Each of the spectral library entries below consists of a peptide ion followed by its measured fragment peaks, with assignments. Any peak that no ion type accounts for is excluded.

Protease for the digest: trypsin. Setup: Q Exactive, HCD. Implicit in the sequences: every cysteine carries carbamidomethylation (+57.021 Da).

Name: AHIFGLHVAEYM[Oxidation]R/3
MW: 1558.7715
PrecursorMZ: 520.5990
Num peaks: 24
110.072 999 H immonium
120.081 154 F immonium
136.076 133 Y immonium
175.120 91 y1
181.108 221 a2
209.103 677 b2
318.180 87 int. IFG
322.188 126 b3
388.714 145 b7^2
429.214 193 y7-CH4SO^2
455.238 81 int. HIFG
461.217 97 y7^2
526.282 74 b5
550.263 119 y4-CH4SO
611.368 60 a6
614.259 57 y4
621.299 521 y5-CH4SO
639.360 185 b6
685.297 288 y5
720.367 329 y6-CH4SO
784.367 150 y6
857.429 96 y7-CH4SO
921.412 56 y7
1027.531 74 y9-CH4SO
Assignment confidence: 0.99